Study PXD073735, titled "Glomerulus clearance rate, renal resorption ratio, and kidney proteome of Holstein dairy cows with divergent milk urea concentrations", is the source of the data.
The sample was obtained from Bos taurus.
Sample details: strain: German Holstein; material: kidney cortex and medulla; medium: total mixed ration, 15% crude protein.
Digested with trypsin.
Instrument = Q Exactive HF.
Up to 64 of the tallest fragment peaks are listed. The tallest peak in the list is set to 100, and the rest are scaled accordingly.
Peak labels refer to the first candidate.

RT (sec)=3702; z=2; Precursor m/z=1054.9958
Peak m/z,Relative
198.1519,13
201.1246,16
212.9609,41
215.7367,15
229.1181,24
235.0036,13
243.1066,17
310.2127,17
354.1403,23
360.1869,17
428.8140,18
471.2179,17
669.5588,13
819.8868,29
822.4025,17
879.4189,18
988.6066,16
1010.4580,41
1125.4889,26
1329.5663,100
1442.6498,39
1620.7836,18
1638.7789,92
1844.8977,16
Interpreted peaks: 201.12 is a2, 229.12 is b2, 243.11 is int(GGQ), 310.21 is int(PVI), 471.22 is b5, 819.89 is y16++, 822.40 is y8, 879.42 is y9, 1010.46 is y10, 1125.49 is y11, 1329.57 is y13, 1442.65 is y14, 1620.78 is y16-H2O, 1638.78 is y16
Peptide: VEGGQPVIGFDMGGTSTDVSR
Confidence: probable, 90%
Mods: none | Chemical formula: C88H141N25O33S | Monoisotopic mass: 2107.9844 Da | Precursor mass error: -3.5 ppm | Explained intensity: 72% | Bonds covered: 8 of 20 | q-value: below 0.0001 | Source protein: 5-oxoprolinase (OPLAH, Q75WB5) | Neutral mass: 2107.977 Da | Order not fixed by the main ion series: V1-E2, G3-Q5, P6-V7, G9-F10, G14-R21